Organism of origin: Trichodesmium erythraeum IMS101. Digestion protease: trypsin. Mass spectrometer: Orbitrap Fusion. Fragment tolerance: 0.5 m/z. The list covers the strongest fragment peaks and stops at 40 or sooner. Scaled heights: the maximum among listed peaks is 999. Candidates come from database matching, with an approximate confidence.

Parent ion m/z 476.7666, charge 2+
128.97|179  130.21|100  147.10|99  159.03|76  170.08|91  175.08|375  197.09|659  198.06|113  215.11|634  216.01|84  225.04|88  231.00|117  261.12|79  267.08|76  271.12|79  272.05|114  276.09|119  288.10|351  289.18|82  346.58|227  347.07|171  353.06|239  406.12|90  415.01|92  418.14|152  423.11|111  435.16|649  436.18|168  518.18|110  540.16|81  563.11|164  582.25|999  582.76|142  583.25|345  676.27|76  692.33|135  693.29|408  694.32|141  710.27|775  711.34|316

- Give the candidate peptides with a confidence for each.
  EIQFFLR - 0.99

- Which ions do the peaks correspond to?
  175.08 y1 | 215.11 a2 | 225.04 b2-H2O | 271.12 y2-NH3 | 288.10 y2 | 353.06 b3-H2O | 418.14 y3-NH3 | 435.16 y3 | 436.18 y3 13C | 518.18 b4 | 582.25 y4 | 692.33 y5-H2O | 693.29 y5-NH3 | 694.32 y5-NH3 13C | 710.27 y5 | 711.34 y5 13C